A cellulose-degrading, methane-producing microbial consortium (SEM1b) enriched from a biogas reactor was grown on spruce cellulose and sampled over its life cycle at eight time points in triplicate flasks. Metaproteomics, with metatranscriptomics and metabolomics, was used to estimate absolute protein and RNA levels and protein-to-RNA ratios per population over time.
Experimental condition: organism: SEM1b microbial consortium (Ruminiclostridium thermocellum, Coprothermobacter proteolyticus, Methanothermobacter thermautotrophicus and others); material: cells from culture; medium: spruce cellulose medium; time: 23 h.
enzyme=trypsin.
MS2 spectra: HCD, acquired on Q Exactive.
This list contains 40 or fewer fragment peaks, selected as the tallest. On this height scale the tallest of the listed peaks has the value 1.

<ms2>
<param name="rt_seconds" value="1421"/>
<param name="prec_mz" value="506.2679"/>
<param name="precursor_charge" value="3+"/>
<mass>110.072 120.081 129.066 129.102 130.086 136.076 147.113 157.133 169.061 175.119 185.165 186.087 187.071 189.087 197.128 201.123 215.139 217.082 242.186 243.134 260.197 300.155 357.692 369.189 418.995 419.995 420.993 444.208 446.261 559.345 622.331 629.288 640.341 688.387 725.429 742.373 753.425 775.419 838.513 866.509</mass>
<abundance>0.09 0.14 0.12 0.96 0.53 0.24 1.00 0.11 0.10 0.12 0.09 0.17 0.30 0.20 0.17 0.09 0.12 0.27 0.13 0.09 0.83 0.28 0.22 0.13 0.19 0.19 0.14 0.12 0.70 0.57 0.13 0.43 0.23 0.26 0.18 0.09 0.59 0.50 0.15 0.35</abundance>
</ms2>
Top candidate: GQKGEELSEIGELK
Confidence in the match: very high, 99%
Modified residues: none
Cleavages seen: 8 of 13
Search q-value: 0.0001
Organism: Acetivibrio thermocellus
Annotated peaks: 129.10: y_1-H2O | 130.09: y_1-NH3 | 147.11: y_1 | 169.06: b_2-NH3 | 186.09: b_2 | 187.07: internal GE | 189.09: internal SE-CO | 201.12: internal LS | 215.14: internal EL-CO | 217.08: internal SE | 242.19: y_2-H2O | 243.13: internal EL | 260.20: y_2 | 300.16: internal EIG | 444.21: internal KGEE | 446.26: y_4 | 559.35: y_5 | 629.29: b_6 | 688.39: y_6 | 742.37: b_7 | 775.42: y_7